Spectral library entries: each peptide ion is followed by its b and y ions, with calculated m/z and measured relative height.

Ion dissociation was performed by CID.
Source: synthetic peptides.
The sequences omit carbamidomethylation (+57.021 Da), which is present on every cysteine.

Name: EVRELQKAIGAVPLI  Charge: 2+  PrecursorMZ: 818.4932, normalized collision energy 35
(245.186; 2) <y2>
(342.239; 64) <y3>
(385.219; 2) <b3>
(441.307; 31) <y4>
(442.253; 9) <b7(2+)>
(512.344; 5) <y5>
(514.262; 2) <b4>
(562.825; 3) <b10(2+)>
(569.366; 10) <y6>
(598.343; 11) <b11(2+)>
(626.387; 2) <y12(2+)>
(627.346; 4) <b5>
(647.878; 12) <b12(2+)>
(682.450; 10) <y7>
(696.404; 11) <b13(2+)>
(704.438; 7) <y13(2+)>
(753.487; 35) <y8>
(753.972; 23) <y14(2+)>
(755.405; 12) <b6>
(881.582; 4) <y9>
(883.500; 3) <b7>
(954.537; 6) <b8>
(1009.640; 5) <y10>
(1067.621; 37) <b9>
(1122.724; 3) <y11>
(1124.642; 9) <b10>
(1195.679; 42) <b11>
(1251.767; 1) <y12>
(1294.748; 100) <b12>

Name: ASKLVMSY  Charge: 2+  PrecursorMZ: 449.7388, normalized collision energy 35
(159.076; 4) <b2>
(182.081; 45) <y1>
(269.113; 70) <y2>
(287.171; 5) <b3>
(359.202; 7) <b7(2+)>
(400.255; 90) <b4>
(414.220; 1) <y7(2+)>
(499.324; 100) <b5>
(612.306; 15) <y5>
(630.364; 73) <b6>
(717.396; 65) <b7>
(740.401; 21) <y6>
(827.433; 3) <y7>

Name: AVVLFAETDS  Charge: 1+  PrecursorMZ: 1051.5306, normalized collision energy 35
(383.265; 2) <b4>
(530.334; 15) <b5>
(601.371; 21) <b6>
(669.273; 7) <y6>
(730.413; 45) <b7>
(782.357; 10) <y7>
(831.461; 47) <b8>
(881.425; 5) <y8>
(946.488; 100) <b9>

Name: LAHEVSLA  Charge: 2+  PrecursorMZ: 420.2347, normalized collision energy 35
(185.128; 10) <b2>
(203.139; 21) <y2>
(226.119; 1) <b4(2+)>
(290.171; 9) <y3>
(319.169; 4) <b6(2+)>
(322.187; 6) <b3>
(328.174; 4) <y6(2+)>
(363.693; 20) <y7(2+)>
(375.711; 100) <b7(2+)>
(389.239; 10) <y4>
(518.282; 1) <y5>
(550.298; 22) <b5>
(637.330; 55) <b6>
(655.341; 29) <y6>
(726.378; 3) <y7>
(750.414; 28) <b7>

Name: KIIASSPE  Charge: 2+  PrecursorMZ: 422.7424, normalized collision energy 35
(148.060; 2) <y1>
(242.186; 6) <b2>
(245.113; 100) <y2>
(332.145; 93) <y3>
(349.216; 5) <b7(2+)>
(355.270; 50) <b3>
(426.307; 1) <b4>
(490.214; 34) <y5>
(513.340; 99) <b5>
(600.372; 68) <b6>
(603.298; 11) <y6>
(697.424; 3) <b7>
(716.383; 1) <y7>

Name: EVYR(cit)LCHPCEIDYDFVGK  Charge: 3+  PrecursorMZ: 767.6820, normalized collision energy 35
(303.203; 1) <y3>
(450.271; 2) <y4>
(478.740; 2) <y8(2+)>
(549.267; 1) <b4>
(565.298; 3) <y5>
(662.351; 2) <b5>
(671.803; 15) <y11(2+)>
(673.287; 4) <b10(2+)>
(728.361; 7) <y6>
(729.829; 3) <b11(2+)>
(740.332; 44) <y12(2+)>
(787.342; 3) <b12(2+)>
(820.348; 96) <y13(2+)>
(822.381; 3) <b6>
(843.388; 14) <y7>
(876.890; 100) <y14(2+)>
(926.387; 1) <b14(2+)>
(955.432; 14) <y15(2+)>
(956.472; 9) <y8>
(959.440; 1) <b7>
(1036.964; 28) <y16(2+)>
(1049.456; 1) <b16(2+)>
(1085.515; 2) <y9>
(1086.498; 1) <y17(2+)>
(1342.598; 1) <y11>

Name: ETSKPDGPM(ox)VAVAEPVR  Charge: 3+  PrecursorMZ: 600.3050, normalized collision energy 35
(335.698; 9) <y6(2+)>
(371.240; 32) <y3>
(420.751; 4) <y8(2+)>
(446.225; 6) <b4>
(480.211; 4) <b9(2+)>
(500.283; 53) <y4>
(529.745; 13) <b10(2+)>
(543.277; 3) <b5>
(565.263; 33) <b11(2+)>
(571.320; 100) <y5>
(614.798; 9) <b12(2+)>
(650.316; 11) <b13(2+)>
(658.304; 1) <b6>
(670.388; 86) <y6>
(677.345; 11) <y13(2+)>
(715.326; 11) <b7>
(741.425; 32) <y7>
(784.909; 10) <y15(2+)>
(812.378; 1) <b8>
(840.494; 10) <y8>
(959.414; 2) <b9>
(1129.519; 1) <b11>

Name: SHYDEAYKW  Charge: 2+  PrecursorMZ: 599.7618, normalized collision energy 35
(205.097; 12) <y1>
(225.098; 52) <b2>
(316.619; 4) <b5(2+)>
(333.192; 23) <y2>
(388.162; 21) <b3>
(496.255; 11) <y3>
(497.717; 8) <b8(2+)>
(503.188; 20) <b4>
(556.246; 17) <y8(2+)>
(567.293; 16) <y4>
(632.231; 13) <b5>
(696.335; 14) <y5>
(703.268; 32) <b6>
(811.362; 25) <y6>
(866.332; 100) <b7>
(974.425; 74) <y7>
(994.427; 32) <b8>